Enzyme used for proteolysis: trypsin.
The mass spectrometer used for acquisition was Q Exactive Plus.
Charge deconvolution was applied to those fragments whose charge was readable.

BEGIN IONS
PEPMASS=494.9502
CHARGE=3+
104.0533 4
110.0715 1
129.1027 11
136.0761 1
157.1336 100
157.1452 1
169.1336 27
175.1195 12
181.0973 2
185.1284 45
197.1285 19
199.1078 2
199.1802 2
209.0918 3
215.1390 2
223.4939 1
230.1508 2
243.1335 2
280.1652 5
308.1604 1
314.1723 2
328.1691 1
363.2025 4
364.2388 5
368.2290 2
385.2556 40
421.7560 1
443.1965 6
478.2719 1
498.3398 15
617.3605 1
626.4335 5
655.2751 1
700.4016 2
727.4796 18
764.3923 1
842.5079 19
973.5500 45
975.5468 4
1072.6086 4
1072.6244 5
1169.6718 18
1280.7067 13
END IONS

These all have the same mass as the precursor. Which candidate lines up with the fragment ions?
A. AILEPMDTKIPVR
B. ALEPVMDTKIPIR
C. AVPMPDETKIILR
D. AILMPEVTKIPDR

ALEPVMDTKIPIR, labeled B. b and y ion matches: 2 for A, 12 for B, 1 for C and 2 for D.

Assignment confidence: 99%
Labelled peaks:
a2 157.1336
y8 973.5500
b2 185.1284
y3 385.2556
int PV-28 169.1336
int PV 197.1285
y7 842.5079
y6 727.4796
y10 1169.6718
y4 498.3398
y11-18 1280.7067
y1 175.1195
int PVMD 443.1965
y9 1072.6244
y5 626.4335
immonium M 104.0533
y3-17 368.2290
int LE-28 215.1390
int LE 243.1335
b3 314.1723
int TK 230.1508
y7^2 421.7560
int PVM 328.1691
y8-18^2 478.2719